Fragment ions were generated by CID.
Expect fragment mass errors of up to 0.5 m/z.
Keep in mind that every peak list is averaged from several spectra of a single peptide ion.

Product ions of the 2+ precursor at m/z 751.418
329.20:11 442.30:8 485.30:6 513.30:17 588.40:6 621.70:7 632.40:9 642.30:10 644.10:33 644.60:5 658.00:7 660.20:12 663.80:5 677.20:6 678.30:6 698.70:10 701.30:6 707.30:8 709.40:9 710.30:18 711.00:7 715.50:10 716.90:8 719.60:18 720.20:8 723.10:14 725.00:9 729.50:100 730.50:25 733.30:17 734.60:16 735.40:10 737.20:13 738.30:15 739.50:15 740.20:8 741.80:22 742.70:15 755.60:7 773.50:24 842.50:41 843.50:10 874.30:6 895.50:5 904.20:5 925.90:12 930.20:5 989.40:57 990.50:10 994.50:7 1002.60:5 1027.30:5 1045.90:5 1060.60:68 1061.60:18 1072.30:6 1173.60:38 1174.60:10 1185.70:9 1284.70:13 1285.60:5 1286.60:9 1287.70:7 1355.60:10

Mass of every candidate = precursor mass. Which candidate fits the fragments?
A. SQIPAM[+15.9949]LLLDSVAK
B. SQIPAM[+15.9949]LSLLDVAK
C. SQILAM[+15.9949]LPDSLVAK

The answer is C. How many b and y ions does each candidate match? 8 for A, 8 for B and 17 for C.

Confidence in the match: 99%
Fragment ions:
729.50  y7
1060.60  y10
989.40  y9
842.50  y8
1173.60  y11
644.10  y12++
730.50  y7 isotope
773.50  b7
1061.60  y10 isotope
513.30  b5
1284.70  b12
660.20  b6
329.20  b3
1174.60  y11 isotope
990.50  y9 isotope
843.50  y8 isotope
642.30  b6-H2O
1355.60  b13
632.40  y6
1286.60  y12
1185.70  b11
442.30  b4
1287.70  y12 isotope
485.30  a5
1285.60  b12 isotope